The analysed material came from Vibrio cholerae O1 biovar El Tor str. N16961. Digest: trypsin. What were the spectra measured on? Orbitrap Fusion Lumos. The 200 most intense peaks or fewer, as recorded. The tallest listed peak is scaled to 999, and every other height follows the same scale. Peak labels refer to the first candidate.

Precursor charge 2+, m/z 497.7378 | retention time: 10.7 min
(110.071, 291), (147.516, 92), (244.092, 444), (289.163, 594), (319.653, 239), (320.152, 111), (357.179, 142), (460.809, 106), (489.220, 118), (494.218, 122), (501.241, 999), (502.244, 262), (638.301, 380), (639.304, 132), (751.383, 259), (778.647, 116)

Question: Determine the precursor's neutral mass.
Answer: (m/z − 1.00728) × 2 = 993.461 Da.

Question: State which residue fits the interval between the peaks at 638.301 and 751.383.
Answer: Gap 113.082: leucine or isoleucine (L/I), residue mass 113.084.

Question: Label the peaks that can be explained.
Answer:
501.241	y4
289.163	y2
244.092	b2
638.301	y5
110.071	H immonium
502.244	y4 iso1
751.383	y6
319.653	y5^2
357.179	b3
639.304	y5 iso1
489.220	parent-NH3^2
320.152	y5^2 iso1

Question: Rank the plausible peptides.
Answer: NEIHPDNR
Est. probability: 99%

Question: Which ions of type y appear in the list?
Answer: y2, y4, y5 and y6.